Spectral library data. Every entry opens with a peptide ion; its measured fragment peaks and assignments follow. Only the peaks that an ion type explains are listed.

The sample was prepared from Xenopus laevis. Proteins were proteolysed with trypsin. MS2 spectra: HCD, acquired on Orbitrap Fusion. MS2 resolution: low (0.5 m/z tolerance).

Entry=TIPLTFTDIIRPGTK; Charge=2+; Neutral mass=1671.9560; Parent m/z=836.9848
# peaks
129.06; 302 (y1-H2O) | 187.10; 281 (a2) |
215.10; 144 (b2) | 294.12; 112 (b3-H2O) |
312.12; 97 (b3) | 558.27; 155 (y5) |
625.09; 142 (y11++) | 729.95; 999 (y13++) |
899.38; 249 (y8) | 1000.53; 236 (y9) |
1147.57; 109 (y10) | 1248.61; 230 (y11) |
1249.60; 105 (y11 isotope)
Posterior probability: 99%

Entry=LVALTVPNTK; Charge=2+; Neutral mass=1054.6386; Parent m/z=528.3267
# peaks
129.04; 604 (y1-H2O) | 185.12; 839 (a2) |
213.09; 524 (b2) | 284.15; 221 (b3) |
362.09; 107 (y3) | 459.15; 999 (y4) |
460.09; 141 (y4 isotope) | 558.11; 141 (y5) |
659.26; 328 (y6) | 660.32; 141 (y6 isotope) |
772.34; 132 (y7) | 826.34; 98 (y8-NH3) |
843.42; 547 (y8) | 844.36; 214 (y8 isotope)
Posterior probability: 99%